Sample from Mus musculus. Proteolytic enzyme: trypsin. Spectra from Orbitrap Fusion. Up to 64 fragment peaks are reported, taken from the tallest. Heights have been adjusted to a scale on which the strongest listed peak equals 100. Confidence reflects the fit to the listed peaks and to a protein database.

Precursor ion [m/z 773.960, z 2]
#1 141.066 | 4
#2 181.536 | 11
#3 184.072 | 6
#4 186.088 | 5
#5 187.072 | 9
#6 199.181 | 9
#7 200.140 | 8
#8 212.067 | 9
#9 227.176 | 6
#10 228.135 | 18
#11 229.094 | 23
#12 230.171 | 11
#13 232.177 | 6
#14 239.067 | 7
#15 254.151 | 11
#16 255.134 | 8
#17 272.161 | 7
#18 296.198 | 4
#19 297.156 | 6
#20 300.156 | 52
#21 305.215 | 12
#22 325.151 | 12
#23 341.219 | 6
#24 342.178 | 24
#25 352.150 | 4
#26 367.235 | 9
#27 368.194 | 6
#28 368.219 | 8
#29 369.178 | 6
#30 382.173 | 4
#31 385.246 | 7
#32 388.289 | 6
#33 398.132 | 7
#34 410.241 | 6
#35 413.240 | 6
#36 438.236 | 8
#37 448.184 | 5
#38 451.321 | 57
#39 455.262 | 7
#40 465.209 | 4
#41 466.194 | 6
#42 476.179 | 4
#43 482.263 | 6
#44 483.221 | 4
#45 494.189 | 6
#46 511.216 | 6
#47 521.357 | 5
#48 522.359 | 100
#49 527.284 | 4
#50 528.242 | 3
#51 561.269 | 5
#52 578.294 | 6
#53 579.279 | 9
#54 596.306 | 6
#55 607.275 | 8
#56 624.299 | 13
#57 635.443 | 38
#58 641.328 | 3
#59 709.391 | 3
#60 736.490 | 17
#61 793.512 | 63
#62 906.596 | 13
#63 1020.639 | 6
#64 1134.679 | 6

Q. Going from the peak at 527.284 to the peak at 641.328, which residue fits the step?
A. Difference 114.044, in line with asparagine (N) (residue mass 114.043).

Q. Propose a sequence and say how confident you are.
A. ADLINNLGTIAK[+304.2071]
Estimated probability: 99%
Other candidates: none close

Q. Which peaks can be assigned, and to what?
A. {"b2": 187.072, "internal-LI-CO": 199.181, "internal-IN-CO": 200.140, "internal-LI": 227.176, "internal-IN": 228.135, "internal-NN": 229.094, "a3": 272.161, "b3": 300.156, "tag ion": 305.215, "internal-LIN": 341.219, "internal-INN": 342.178, "a4": 385.246, "b4": 413.240, "y1": 451.321, "internal-LINN": 455.262, "y2": 522.359, "b5": 527.284, "b6-NH3": 624.299, "y3": 635.443, "b6": 641.328, "y4": 736.490, "y5": 793.512, "y6": 906.596, "y7": 1020.639, "y8": 1134.679}

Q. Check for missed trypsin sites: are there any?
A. Count: 0.

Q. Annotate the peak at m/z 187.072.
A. The ion at m/z 187.072 is b2, corresponding to the first 2 residues (AD), charge 1+.

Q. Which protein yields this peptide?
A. Heat shock protein HSP 90-alpha (Hsp90aa1, P07901), residues 101 to 112; it is shared, with other genes numbering 1.